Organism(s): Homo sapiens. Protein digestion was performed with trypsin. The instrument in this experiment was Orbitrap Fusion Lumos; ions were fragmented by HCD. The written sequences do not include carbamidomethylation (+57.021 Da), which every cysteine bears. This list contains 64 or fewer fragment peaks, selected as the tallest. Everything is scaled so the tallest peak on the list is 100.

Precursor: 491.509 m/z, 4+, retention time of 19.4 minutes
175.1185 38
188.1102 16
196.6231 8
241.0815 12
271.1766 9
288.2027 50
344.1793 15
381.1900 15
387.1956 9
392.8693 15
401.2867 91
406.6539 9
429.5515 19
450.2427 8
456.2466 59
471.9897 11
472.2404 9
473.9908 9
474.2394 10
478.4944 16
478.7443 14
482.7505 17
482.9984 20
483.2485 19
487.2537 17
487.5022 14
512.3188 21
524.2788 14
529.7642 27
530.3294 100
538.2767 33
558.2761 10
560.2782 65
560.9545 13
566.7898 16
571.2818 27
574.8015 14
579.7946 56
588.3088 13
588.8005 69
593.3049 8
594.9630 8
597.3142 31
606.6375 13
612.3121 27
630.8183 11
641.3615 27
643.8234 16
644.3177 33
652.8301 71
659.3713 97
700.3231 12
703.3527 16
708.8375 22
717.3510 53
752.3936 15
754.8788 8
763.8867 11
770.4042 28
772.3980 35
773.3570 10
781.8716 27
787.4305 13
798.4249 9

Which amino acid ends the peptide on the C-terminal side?
R, that is, arginine.

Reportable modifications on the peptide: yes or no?
Negative.

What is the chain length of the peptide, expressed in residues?
The peptide is 16 residues long.

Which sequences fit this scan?
KGPHCERPLTQEELLR (confidence 99%)

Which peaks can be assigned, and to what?
175.1185 (y1) | 288.2027 (y2) | 401.2867 (y3) | 530.3294 (y4) | 659.3713 (y5) | 787.4305 (y6) | 772.3980 (y12^2) | 560.9545 (y13^3) | 593.3049 (y14^3) | 612.3121 (y15^3) | 538.2767 (b9^2) | 588.8005 (b10^2) | 392.8693 (b10^3) | 652.8301 (b11^2) | 717.3510 (b12^2) | 781.8716 (b13^2) | 271.1766 (y2-17) | 512.3188 (y4-18) | 641.3615 (y5-18) | 770.4042 (y6-17) | 763.8867 (y12-17^2) | 529.7642 (b9-17^2) | 579.7946 (b10-18^2) | 643.8234 (b11-18^2) | 644.3177 (b11-17^2) | 708.8375 (b12-17^2) | 773.3570 (b13-17^2) | 487.2537 (prec-17^4) | 472.2404 (int LTQE) | 487.5022 (prec-17^4 M+1)

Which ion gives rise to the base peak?
m/z 530.3294 is labelled y4, which refers to the last 4 residues (ELLR), charge 1+.

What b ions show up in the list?
b9, b10, b11, b12 and b13.